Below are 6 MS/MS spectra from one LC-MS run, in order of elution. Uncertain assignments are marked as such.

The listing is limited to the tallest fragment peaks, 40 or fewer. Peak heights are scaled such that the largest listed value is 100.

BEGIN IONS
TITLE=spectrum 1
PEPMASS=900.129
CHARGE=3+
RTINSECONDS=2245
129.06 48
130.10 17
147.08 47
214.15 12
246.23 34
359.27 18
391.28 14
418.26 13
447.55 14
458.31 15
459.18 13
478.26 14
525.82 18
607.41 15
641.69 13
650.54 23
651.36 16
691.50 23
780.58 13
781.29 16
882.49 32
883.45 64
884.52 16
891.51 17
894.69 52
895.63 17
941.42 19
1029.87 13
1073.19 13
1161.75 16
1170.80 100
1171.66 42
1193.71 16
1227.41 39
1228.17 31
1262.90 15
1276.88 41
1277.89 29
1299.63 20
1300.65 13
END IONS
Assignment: NFRHPEIVGYSVPGRN[Deamidated]GQSQDLVK
Assignment confidence: 0.75
Other candidates: something else, 0.25
Peak annotations:
| m/z | ion |
|---|---|
| 129.06 | y1-H2O |
| 147.08 | y1 |
| 246.23 | y2 |
| 359.27 | y3 |
| 391.28 | b6²⁺ |
| 418.26 | b3 |
| 525.82 | b9²⁺ |
| 607.41 | b10²⁺ |
| 650.54 | y12²⁺ |
| 691.50 | b12-H2O²⁺ or y13-NH3²⁺ |
| 781.29 | b6 |
| 941.42 | b17²⁺ |
| 1161.75 | b21-H2O²⁺ |
| 1170.80 | b21²⁺ |
| 1227.41 | b22²⁺ |
| 1276.88 | b23²⁺ |
| 1299.63 | y12 |

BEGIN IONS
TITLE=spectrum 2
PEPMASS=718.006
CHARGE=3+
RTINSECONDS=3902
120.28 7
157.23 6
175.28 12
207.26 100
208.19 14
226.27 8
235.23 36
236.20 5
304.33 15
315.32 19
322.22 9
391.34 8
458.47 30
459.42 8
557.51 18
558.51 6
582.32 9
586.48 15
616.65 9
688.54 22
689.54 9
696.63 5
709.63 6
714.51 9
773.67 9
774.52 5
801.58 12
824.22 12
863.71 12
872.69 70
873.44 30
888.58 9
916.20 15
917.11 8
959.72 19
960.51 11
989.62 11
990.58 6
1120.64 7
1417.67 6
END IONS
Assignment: SFSSPTQCSH[+15.9949]CT[-18.0106]SLMVGLIR
Assignment confidence: 0.20
Other candidates: SFSSPTQCSHCT[-18.0106]SLM[+15.9949]VGLIR, 0.05; SFSSPTQCS[-18.0106]HCTSLM[+15.9949]VGLIR, 0.05; something else, 0.70
Localization is not certain.
Peak annotations, assuming the first:
| m/z | ion |
|---|---|
| 120.28 | imm. F |
| 157.23 | y1-H2O |
| 175.28 | y1 |
| 207.26 | a2 |
| 235.23 | b2 |
| 304.33 | b3-H2O or b6²⁺ |
| 322.22 | b3 |
| 391.34 | b4-H2O |
| 458.47 | y4 |
| 459.42 | y4 iso1 |
| 557.51 | y5 |
| 558.51 | y5 iso1 |
| 582.32 | b11-H2O²⁺ or y16³⁺ |
| 688.54 | y6 |
| 689.54 | y6 iso1 |
| 709.63 | y13²⁺ |
| 773.67 | y14²⁺ |
| 801.58 | y7 |
| 824.22 | y15²⁺ |
| 863.71 | y16-H2O²⁺ |
| 872.69 | y16²⁺ |
| 888.58 | y8 |
| 916.20 | y17²⁺ |
| 959.72 | y18²⁺ |
| 989.62 | b19²⁺ |
| 1417.67 | y13 |

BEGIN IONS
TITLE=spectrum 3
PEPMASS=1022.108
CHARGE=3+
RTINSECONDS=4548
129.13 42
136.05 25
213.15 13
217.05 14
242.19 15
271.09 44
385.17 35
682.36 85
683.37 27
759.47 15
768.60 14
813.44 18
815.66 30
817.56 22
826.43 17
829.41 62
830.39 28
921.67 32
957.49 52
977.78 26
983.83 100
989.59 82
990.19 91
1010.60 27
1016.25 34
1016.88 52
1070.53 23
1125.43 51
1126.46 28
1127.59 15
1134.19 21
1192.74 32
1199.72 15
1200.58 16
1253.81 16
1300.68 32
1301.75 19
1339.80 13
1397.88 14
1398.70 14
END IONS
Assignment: DTYSDRSGSSS[Phospho]PDSEITELKFPSINHD
Assignment confidence: 0.40
Other candidates: DTYS[Phospho]DRSGSSSPDSEITELKFPSINHD, 0.20; DTYSDRS[Phospho]GSSSPDSEITELKFPSINHD, 0.10; DTYSDRSGS[Phospho]SSPDSEITELKFPSINHD, 0.10; something else, 0.20
Localization is not certain.
Peak annotations, assuming the first:
| m/z | ion |
|---|---|
| 136.05 | imm. Y |
| 217.05 | b2 |
| 271.09 | y2 |
| 385.17 | y3 |
| 682.36 | y6 |
| 683.37 | y6 iso1 |
| 815.66 | y14²⁺ |
| 817.56 | b15-H2O²⁺ |
| 826.43 | b15²⁺ |
| 829.41 | y7 |
| 830.39 | y7 iso1 |
| 921.67 | y16²⁺ |
| 957.49 | y8 |
| 977.78 | b26³⁺ or y26-H2O³⁺ |
| 983.83 | y26³⁺ |
| 989.59 | prec-H3PO4³⁺ |
| 1016.25 | prec-H2O³⁺ |
| 1070.53 | y9 |
| 1125.43 | b11-H3PO4 |
| 1126.46 | b11-H3PO4 iso1 |
| 1199.72 | y10 |
| 1300.68 | y11 |
| 1301.75 | y11 iso1 |
| 1397.88 | b25²⁺ |

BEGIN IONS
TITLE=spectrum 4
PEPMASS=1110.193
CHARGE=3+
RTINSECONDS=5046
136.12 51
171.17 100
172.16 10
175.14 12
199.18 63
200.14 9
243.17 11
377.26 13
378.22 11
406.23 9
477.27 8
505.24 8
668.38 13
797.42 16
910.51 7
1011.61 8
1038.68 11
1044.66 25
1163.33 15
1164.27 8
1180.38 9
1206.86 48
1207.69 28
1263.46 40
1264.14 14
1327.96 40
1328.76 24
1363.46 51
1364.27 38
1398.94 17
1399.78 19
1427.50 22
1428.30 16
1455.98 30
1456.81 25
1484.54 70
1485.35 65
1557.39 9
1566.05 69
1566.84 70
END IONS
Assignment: VVYGGGAAEISCALAVS[-18.0106]QEADKCP[+15.9949]TLEQYAMR
Assignment confidence: 0.35
Other candidates: something else, 0.65
Peak annotations:
| m/z | ion |
|---|---|
| 136.12 | imm. Y |
| 171.17 | a2 |
| 175.14 | y1 |
| 199.18 | b2 |
| 377.26 | y3 |
| 505.24 | a6 |
| 668.38 | y5 |
| 797.42 | y6 |
| 910.51 | y7 |
| 1011.61 | y8 |
| 1163.33 | y21²⁺ |
| 1206.86 | y22²⁺ |
| 1263.46 | y23²⁺ |
| 1327.96 | y24²⁺ |
| 1363.46 | y25²⁺ |
| 1398.94 | y26²⁺ |
| 1427.50 | y27²⁺ |
| 1455.98 | y28²⁺ |
| 1484.54 | y29²⁺ |
| 1566.05 | y30²⁺ |

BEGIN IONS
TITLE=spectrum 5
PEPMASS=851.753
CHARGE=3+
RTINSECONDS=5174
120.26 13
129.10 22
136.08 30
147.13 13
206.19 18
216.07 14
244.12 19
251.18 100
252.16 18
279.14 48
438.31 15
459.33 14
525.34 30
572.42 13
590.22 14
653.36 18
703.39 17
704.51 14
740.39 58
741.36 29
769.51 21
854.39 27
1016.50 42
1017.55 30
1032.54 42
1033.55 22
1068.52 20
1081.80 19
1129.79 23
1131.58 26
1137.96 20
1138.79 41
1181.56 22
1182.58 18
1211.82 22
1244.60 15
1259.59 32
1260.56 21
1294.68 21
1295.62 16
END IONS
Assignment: MFLGD[Dehydrated]NAHLSIINEYLSQSYQK
Assignment confidence: 0.50
Other candidates: MFLGDNAHLS[Dehydrated]IINEYLSQSYQK, 0.30; something else, 0.20
Localization is not certain.
Peak annotations, assuming the first:
| m/z | ion |
|---|---|
| 120.26 | imm. F |
| 129.10 | y1-H2O |
| 136.08 | imm. Y |
| 147.13 | y1 |
| 251.18 | a2 |
| 279.14 | b2 |
| 438.31 | y3 |
| 525.34 | y4 |
| 653.36 | y5 |
| 740.39 | y6 |
| 741.36 | y6 iso1 |
| 769.51 | b14²⁺ |
| 1016.50 | y8 |
| 1017.55 | y8 iso1 |
| 1068.52 | b10 |
| 1081.80 | y19²⁺ |
| 1137.96 | y20²⁺ |
| 1181.56 | b11 |
| 1182.58 | b11 iso1 |
| 1211.82 | y21²⁺ |
| 1259.59 | y10 |
| 1260.56 | y10 iso1 |
| 1294.68 | b12 |
| 1295.62 | b12 iso1 |

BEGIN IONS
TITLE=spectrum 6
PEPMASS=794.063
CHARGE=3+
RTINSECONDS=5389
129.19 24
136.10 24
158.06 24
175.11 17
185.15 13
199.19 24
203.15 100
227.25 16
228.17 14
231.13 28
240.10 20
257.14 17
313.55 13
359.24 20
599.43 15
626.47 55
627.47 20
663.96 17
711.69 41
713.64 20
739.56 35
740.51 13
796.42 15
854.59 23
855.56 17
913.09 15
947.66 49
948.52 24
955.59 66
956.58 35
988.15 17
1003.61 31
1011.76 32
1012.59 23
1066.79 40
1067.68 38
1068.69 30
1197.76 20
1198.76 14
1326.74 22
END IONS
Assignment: unidentified

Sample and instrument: The material is from Homo sapiens. Recorded for this sample: strain: HEK; material: cell lysate; extract: GFP-Trap immunoprecipitation, on-bead trypsin/LysC digest; time: 2 days after transfection. Digestion of the proteins employed trypsin. Instrument: Orbitrap Fusion, HCD. Fragment tolerance: 0.5 m/z.